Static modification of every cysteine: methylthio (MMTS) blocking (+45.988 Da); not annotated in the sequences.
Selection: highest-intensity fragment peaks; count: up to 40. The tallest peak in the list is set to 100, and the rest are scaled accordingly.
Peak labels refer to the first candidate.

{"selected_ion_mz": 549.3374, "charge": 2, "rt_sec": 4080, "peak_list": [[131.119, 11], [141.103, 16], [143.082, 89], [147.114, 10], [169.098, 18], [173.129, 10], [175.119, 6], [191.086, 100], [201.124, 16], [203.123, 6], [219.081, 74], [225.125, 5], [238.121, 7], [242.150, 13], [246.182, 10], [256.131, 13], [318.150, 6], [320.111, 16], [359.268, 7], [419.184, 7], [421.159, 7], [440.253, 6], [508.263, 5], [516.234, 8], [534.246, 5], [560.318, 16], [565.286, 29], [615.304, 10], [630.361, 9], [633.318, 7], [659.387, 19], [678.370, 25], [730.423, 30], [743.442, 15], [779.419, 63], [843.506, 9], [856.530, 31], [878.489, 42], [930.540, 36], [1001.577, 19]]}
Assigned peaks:
- 175.12: y1
- 225.13: b2-NH3
- 242.15: b2
- 630.36: y5
- 743.44: y6
- 856.53: y7
Possible peptides:
#1 LQLLNDLIR [likely]

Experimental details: The sample derives from Saccharomyces cerevisiae. Conditions of this sample: material: mitochondria; method: Orbitrap Exploris 480, DDA positive mode. The digestion used trypsin.